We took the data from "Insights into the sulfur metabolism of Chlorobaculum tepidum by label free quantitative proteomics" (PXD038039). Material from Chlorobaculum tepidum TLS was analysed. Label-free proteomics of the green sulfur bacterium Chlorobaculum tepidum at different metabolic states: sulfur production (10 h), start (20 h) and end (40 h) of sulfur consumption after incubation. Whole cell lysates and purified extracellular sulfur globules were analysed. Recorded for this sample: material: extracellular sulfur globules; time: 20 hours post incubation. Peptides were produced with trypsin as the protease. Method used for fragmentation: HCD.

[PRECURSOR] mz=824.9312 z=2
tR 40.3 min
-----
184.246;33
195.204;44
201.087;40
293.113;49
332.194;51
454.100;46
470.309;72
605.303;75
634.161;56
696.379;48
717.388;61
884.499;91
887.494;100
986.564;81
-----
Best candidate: YEGAEIVAVTGNLGQK
Estimated confidence: highly likely, 90%
Modifications: none
Matched intensity: 45%
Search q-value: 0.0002
Protein: Argininosuccinate synthase (argG, Q8KDE0)
Protein's organism: Chlorobaculum tepidum
Order taken from the database: Y1-E2, G3-I6, A8-V9, T10-L13, G14-K16
What each peak is:
887.49: y_9
986.56: y_10
717.39: y_7
332.19: y_3
293.11: b_2
201.09: internal-AE